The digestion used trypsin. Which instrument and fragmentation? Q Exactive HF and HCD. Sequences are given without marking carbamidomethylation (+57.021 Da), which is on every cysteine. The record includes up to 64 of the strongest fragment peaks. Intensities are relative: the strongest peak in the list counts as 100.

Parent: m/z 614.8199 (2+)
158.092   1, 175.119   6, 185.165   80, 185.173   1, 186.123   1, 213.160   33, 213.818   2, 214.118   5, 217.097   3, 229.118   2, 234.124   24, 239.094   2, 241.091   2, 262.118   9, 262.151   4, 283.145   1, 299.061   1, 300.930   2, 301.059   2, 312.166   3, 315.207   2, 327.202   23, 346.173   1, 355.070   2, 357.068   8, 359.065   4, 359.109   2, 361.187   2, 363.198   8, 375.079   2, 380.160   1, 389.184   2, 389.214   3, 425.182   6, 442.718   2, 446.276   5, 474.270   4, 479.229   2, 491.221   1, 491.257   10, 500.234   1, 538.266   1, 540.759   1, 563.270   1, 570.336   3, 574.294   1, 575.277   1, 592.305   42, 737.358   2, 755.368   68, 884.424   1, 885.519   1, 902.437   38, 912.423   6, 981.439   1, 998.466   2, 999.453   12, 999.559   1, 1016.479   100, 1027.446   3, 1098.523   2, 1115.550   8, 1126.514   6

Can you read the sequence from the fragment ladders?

The precursor, m/z 614.8199 with charge state 2+, has neutral mass 1227.625 Da.

y-ion ladder, read starting at the C-terminus, from H2O plus a proton (19.018):
y1 175.119: +156.101 = R
y2 262.151: +87.032 = S
y3 363.198: +101.047 = T
y4 491.257: +128.059 = Q
y5 592.305: +101.048 = T
y6 755.368: +163.063 = Y
y7 902.437: +147.069 = F
y8 1016.479: +114.042 = N
y9 1115.550: +99.071 = V
Remaining mass between the last y ion and MH+: 113.08 = L/I

b series, read from the N-terminus, beginning at a proton (1.007):
b2 213.160: +212.153 = perhaps L/I + V (order unknown)
b3 327.202: +114.042 = N
b4 474.270: +147.068 = F

The match is the peptide LVNFYTQTSR. Its calculated mass is 1227.625 Da. The masses do not tell L from I, so that choice is not read from the ladders.

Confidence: 0.99
What each peak is: y1 175.12 | y2 262.15 | y3 363.20 | y4 491.26 | y5 592.31 | y6 755.37 | y7 902.44 | y8 1016.48 | y9 1115.55 | b2 213.16 | b3 327.20 | b4 474.27 | y1-NH3 158.09 | y3-NH3 346.17 | y5-H2O 574.29 | y5-NH3 575.28 | y6-H2O 737.36 | y7-H2O 884.42 | y7-H2O^2 442.72 | y8-H2O 998.47 | y8-NH3 999.45 | y8-NH3^2 500.23 | y9-NH3 1098.52 | a2 185.17 | a4 446.28 | internal VN-CO 186.12 | internal VN 214.12 | internal NF-CO 234.12 | internal NF 262.12 | internal VNF 361.19 | internal NFY 425.18